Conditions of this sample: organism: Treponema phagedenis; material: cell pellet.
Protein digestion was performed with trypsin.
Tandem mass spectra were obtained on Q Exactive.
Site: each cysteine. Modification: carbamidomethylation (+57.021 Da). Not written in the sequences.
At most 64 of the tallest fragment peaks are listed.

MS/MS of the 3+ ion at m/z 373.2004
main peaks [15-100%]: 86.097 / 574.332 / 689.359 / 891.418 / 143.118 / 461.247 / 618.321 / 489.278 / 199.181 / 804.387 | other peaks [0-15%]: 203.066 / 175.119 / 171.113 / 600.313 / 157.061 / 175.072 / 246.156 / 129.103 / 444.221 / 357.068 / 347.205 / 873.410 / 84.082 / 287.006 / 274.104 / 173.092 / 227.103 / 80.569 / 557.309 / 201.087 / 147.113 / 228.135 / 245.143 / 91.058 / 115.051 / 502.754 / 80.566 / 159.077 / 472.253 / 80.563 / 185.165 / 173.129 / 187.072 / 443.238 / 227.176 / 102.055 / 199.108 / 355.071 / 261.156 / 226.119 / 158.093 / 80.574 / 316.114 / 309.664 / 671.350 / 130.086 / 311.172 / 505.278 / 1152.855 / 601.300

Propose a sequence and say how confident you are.
LISDAEDKAR
Certainty: 99%

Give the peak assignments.
175.119 = y1 +R, 246.156 = y2 +A, 489.278 = y4 +DK, 245.143 = y4++, 618.321 = y5 +E, 309.664 = y5++, 689.359 = y6 +A, 804.387 = y7 +D, 891.418 = y8 +S, 502.754 = y9++ +I, 227.176 = b2 +LI, 158.093 = y1-NH3, 472.253 = y4-NH3, 600.313 = y5-H2O, 601.300 = y5-NH3, 671.350 = y6-H2O, 873.410 = y8-H2O, 199.181 = a2, 159.077 = int DA-CO, 173.092 = int AE-CO, 175.072 = int SD-CO, 187.072 = int DA, 201.087 = int AE, 203.066 = int SD, 274.104 = int SDA, 316.114 = int DAE, 84.082 = immonium K-NH3, 86.097 = immonium L/I, 102.055 = immonium E